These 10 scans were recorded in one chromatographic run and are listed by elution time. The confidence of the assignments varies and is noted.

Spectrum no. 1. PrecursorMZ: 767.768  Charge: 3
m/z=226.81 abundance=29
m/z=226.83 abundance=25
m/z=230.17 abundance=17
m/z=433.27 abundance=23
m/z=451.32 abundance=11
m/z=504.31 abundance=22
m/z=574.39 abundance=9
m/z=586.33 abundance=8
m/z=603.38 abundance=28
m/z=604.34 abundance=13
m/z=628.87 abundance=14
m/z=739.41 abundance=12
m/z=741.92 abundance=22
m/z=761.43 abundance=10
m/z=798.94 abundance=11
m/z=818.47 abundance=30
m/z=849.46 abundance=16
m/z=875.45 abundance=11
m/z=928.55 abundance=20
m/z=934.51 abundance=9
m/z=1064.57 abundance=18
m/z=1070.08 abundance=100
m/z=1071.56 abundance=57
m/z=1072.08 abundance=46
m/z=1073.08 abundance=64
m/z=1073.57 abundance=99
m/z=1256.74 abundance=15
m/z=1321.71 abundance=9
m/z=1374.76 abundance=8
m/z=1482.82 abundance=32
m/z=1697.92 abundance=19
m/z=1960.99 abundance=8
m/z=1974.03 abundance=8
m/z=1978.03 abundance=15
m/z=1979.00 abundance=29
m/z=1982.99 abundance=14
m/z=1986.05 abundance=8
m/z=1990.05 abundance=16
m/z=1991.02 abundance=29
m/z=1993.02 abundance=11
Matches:
1. (tmtpro)-QAVTNPENTIYSAK(tmtpro)R as its M+1 isotope [almost certain]
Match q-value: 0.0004
From protein: Chaperone protein DnaK (dnaK, Q6MNF8)
Position in protein: 57-71
Observed mass: 2300.282 Da (M+1 peak)
Peak assignments: 433.27: b1; 504.31: b2; 603.38: b3; 628.87: y8++; 741.92: y10++; 761.43: precursor-H2O+++; 798.94: y11++; 818.47: b5; 849.46: y12++; 928.55: y5; 934.51: y14++; 1256.74: y8; 1482.82: y10; 1697.92: y12

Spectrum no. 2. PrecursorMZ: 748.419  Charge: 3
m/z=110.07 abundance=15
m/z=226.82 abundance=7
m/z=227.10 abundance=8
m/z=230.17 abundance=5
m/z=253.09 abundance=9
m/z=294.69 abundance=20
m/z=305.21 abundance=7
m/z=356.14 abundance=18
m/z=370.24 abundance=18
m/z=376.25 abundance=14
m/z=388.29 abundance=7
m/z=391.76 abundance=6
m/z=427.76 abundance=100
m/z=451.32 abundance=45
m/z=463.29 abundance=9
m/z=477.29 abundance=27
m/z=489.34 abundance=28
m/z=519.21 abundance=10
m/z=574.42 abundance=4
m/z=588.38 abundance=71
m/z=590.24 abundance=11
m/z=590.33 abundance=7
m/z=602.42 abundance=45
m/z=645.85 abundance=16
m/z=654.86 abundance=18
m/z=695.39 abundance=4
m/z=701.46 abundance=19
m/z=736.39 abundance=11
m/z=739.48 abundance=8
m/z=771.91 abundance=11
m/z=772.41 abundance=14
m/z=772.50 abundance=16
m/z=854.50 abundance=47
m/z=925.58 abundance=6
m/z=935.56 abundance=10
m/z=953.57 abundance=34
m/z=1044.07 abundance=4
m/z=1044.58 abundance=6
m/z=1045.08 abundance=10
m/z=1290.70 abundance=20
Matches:
1. (tmtpro)-ALIHDVPEEYAIHK(tmtpro) [highly likely]
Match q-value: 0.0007
Observed mass: 2242.235 Da
Peak assignments: 110.07: immonium H; 227.10: int(PE); 253.09: int(HD); 294.69: y2++; 305.21: tag ion; 356.14: int(PEE); 370.24: b4++; 376.25: b1; 427.76: b5++; 451.32: y1; 477.29: b6++; 489.34: b2; 519.21: int(PEEY); 574.42: a3; 588.38: y2; 590.24: int(PEEYA); 590.33: b8++; 602.42: b3; 645.85: y8++; 654.86: b9++; 695.39: y9++; 701.46: y3; 736.39: b10++; 739.48: b4; 771.91: b11++; 772.41: b11++ M+1; 772.50: y4; 854.50: b5; 925.58: a6; 935.56: y5; 953.57: b6; 1290.70: y8

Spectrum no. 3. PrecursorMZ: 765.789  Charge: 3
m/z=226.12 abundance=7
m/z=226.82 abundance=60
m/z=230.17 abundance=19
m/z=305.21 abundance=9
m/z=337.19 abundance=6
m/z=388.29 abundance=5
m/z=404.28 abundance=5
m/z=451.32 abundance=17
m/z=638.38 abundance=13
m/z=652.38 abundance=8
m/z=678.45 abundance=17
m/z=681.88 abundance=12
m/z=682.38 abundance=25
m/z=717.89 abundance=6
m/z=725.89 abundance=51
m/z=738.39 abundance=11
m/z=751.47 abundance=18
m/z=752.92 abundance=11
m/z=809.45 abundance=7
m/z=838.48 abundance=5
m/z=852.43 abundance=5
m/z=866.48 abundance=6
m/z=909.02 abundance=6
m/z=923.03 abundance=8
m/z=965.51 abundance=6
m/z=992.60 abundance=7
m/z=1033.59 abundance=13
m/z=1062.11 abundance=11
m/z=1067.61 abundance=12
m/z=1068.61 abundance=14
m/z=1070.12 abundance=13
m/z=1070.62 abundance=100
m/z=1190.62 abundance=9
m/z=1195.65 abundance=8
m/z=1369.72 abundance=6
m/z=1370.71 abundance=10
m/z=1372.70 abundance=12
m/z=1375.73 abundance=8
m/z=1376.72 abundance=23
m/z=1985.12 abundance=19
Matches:
1. TRELEK(tmtpro)LENSLGGIK(tmtpro) [highly likely]
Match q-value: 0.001
Observed mass: 2294.345 Da
Peak assignments: 305.21: tag ion; 451.32: y1; 652.38: b8++; 678.45: y4; 752.92: b10++; 809.45: b11++; 866.48: b13++; 923.03: b14++; 992.60: y7

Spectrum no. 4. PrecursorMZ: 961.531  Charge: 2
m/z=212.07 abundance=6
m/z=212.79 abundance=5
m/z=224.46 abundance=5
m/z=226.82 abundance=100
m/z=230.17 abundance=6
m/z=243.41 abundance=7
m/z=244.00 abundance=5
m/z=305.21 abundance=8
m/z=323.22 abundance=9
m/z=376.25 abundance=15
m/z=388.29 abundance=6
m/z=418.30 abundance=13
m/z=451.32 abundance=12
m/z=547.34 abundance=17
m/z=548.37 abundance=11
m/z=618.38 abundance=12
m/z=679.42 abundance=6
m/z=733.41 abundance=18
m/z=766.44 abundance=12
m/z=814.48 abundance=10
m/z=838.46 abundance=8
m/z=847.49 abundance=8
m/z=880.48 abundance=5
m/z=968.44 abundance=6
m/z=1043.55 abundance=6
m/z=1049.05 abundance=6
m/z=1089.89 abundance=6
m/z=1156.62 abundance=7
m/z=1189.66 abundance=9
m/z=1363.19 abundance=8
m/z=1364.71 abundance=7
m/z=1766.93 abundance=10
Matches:
1. (tmtpro)-AIEN(deam)FYISNNK(tmtpro) [almost certain]
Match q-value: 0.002
Observed mass: 1921.047 Da
Peak assignments: 305.21: tag ion; 376.25: b1; 451.32: y1; 618.38: b3; 733.41: b4; 766.44: y4; 880.48: b5; 1043.55: b6; 1156.62: b7; 1189.66: y7

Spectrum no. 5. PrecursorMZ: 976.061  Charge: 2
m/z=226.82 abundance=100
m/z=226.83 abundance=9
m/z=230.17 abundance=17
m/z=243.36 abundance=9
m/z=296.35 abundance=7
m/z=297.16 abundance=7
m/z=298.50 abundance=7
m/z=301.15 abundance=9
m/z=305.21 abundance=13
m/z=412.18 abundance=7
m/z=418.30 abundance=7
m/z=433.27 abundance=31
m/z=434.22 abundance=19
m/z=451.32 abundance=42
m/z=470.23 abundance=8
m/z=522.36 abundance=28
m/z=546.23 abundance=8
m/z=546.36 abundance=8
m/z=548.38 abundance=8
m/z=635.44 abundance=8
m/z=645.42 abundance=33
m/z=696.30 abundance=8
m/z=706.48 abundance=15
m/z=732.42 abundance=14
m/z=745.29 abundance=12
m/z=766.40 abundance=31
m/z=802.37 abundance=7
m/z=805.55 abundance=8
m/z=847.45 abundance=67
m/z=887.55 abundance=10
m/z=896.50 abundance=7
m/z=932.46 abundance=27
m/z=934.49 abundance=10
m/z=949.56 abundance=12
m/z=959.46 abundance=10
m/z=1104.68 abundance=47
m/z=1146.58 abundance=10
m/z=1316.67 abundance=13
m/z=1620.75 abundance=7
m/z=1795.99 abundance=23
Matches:
1. (tmtpro)-QLGEDPW(ox)VAIAK(tmtpro) [more likely than not]
2. (tmtpro)-QLGEDP(ox)WVAIAK(tmtpro) [less likely]
Too few site-determining ions to place the modification firmly.
Observed mass: 1950.107 Da
Peak assignments (best match): 305.21: tag ion; 433.27: b1; 451.32: y1; 522.36: y2; 546.36: b2; 635.44: y3; 706.48: y4; 732.42: b4; 805.55: y5; 847.45: b5; 1104.68: y7; 1146.58: b7; 1316.67: b9

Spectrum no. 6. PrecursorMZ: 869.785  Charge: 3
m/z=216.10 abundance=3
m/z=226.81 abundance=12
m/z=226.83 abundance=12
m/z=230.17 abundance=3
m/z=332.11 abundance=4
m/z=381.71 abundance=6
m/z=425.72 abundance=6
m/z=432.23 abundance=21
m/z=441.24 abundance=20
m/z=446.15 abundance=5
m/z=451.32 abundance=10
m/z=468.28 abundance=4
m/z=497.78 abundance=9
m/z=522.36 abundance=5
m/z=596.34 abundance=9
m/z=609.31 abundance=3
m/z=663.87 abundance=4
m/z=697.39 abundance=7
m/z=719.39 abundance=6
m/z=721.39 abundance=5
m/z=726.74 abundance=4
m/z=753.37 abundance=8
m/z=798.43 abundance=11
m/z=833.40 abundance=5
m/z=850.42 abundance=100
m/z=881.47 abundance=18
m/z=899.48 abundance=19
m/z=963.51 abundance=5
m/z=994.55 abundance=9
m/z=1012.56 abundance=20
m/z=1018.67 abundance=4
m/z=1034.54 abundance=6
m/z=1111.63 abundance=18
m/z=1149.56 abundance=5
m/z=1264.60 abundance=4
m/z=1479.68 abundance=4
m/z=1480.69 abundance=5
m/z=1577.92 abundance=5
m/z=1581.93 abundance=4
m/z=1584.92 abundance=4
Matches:
1. (tmtpro)-YQTTTIVNTDDAIP(ox)GSGMFVR as its M+1 isotope [more likely than not]
Observed mass: 2606.333 Da (M+1 peak)
Peak assignments: 332.11: int(TDD); 446.15: int(NTDD); 468.28: b1; 596.34: b2; 609.31: y5; 697.39: b3; 753.37: y7; 798.43: b4; 881.47: b5-H2O; 899.48: b5; 994.55: b6-H2O; 1012.56: b6; 1111.63: b7

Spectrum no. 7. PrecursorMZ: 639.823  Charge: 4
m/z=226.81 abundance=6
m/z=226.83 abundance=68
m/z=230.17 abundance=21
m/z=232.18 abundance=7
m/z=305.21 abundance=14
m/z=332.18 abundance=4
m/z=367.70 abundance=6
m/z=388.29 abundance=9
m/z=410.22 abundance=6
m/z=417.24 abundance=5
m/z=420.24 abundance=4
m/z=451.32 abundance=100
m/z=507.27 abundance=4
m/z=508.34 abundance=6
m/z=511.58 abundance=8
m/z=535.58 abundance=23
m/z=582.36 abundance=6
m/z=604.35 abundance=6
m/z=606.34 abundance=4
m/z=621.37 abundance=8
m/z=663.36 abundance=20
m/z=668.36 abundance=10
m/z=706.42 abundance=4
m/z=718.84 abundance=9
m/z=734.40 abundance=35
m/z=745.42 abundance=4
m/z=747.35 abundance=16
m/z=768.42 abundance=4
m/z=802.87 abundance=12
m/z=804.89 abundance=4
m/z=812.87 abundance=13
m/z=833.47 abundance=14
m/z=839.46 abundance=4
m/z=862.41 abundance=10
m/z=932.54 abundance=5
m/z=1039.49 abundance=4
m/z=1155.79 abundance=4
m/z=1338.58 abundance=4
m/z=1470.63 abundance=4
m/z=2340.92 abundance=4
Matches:
1. (tmtpro)-DSVGAVVMGPYADLAEGMK(tmtpro) plus a potassium ion in place of a proton (+37.956 Da), site not determined [highly likely]
Observed mass: 2555.263 Da
Peak assignments: 305.21: tag ion; 420.24: b1; 451.32: y1; 507.27: b2; 582.36: y2; 606.34: b3; 621.37: y3-H2O; 663.36: b4; 718.84: y10++; 734.40: b5; 747.35: y11++; 768.42: y4; 812.87: y12++; 833.47: b6; 839.46: y5; 862.41: y13++; 932.54: b7

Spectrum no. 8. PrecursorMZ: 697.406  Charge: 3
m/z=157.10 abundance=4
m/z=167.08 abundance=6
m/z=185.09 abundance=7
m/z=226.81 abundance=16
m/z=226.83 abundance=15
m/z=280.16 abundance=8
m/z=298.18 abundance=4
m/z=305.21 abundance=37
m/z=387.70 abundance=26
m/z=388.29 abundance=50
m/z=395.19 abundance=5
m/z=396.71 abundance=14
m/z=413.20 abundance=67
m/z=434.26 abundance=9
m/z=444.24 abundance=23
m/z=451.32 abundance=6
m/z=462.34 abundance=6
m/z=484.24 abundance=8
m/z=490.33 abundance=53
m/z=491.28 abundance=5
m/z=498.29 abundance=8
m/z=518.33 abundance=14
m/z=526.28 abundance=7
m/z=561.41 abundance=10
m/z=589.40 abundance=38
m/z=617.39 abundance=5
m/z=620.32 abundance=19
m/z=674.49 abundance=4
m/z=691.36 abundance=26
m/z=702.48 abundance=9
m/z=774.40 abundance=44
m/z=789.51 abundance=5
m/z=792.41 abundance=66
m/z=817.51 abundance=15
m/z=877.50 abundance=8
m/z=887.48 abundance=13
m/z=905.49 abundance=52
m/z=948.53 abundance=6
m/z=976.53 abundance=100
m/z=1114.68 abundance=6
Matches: not identified
Observed mass: 2089.196 Da

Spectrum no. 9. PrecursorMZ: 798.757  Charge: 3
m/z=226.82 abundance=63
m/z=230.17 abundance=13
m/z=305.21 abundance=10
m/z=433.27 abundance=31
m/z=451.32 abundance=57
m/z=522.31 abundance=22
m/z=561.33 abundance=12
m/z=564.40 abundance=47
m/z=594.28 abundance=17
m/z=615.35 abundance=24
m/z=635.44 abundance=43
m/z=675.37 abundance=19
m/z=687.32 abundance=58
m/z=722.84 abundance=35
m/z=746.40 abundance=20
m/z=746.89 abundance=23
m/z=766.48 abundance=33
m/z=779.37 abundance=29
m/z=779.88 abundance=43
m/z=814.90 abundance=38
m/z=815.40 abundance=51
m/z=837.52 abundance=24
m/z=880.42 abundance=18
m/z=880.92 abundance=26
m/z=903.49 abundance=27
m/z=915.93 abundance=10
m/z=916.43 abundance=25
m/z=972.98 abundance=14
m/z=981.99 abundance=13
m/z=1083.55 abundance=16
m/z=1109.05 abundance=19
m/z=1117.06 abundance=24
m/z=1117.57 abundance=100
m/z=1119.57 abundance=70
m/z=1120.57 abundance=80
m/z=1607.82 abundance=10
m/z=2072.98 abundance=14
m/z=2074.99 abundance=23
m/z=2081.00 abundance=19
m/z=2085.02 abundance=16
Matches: unassigned
Observed mass: 2393.249 Da

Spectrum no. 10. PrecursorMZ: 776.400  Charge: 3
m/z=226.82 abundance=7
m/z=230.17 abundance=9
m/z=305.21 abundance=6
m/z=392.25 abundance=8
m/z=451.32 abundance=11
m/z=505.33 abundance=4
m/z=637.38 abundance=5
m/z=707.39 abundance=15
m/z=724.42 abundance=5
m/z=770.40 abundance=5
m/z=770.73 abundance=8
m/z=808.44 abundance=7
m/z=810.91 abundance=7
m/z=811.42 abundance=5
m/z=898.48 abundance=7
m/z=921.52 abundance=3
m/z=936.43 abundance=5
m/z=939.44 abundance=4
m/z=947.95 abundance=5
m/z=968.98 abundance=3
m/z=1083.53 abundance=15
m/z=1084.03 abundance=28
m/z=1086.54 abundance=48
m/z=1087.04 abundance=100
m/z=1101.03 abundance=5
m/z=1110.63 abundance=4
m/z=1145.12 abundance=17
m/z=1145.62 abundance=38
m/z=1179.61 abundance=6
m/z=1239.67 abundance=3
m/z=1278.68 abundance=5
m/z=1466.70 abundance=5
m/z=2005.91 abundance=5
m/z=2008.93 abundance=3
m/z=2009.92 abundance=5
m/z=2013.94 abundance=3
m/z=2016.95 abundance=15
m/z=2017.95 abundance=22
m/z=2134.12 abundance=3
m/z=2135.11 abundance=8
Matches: no peptide assigned
Observed mass: 2326.178 Da

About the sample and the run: The peptides come from proteins digested with trypsin. Acquisition was done on Orbitrap Fusion Lumos.